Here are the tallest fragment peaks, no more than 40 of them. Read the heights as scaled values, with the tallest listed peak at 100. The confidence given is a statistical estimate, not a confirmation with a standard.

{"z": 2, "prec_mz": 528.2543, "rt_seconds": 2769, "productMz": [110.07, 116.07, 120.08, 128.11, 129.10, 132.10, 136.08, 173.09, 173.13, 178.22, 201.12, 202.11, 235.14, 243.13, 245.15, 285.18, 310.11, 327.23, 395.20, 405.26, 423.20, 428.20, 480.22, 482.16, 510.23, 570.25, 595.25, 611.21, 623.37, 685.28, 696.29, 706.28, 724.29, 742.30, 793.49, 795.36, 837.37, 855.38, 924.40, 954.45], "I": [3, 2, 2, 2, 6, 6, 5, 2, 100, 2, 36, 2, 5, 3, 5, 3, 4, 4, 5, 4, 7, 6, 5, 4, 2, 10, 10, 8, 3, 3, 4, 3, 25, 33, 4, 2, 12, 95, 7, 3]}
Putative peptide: TVIGDHGDEL - 99%
Modifications: none | Molecular formula: C44H70N12O18 | Precursor mass error: +0.9 ppm | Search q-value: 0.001 | Protein: Liver carboxylesterase 1 (CES1, P23141) | Organism: Homo sapiens | Precursor neutral mass: 1054.494 Da | Order not shown by the fragments: H6-D8
Labelled peaks:
173.13: a(2)
855.38: y(8)
201.12: b(2)
742.30: y(7)
724.29: y(7)-18
837.37: y(8)-18
570.25: y(5)
924.40: b(9)
423.20: int IGDH
132.10: y(1)
428.20: y(8)^2
310.11: int GDH
110.07: imm H
954.45: y(9)
243.13: y(2)-18
685.28: y(6)
795.36: b(8)

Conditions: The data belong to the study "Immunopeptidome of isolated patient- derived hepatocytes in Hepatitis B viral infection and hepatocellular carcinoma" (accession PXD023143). Biological source: Homo sapiens. Conditions of this sample: extract: HLA-I bound peptides (immunoprecipitation). These are peptides measured without any protease digest. MS2 spectra: HCD, acquired on Orbitrap Fusion Lumos.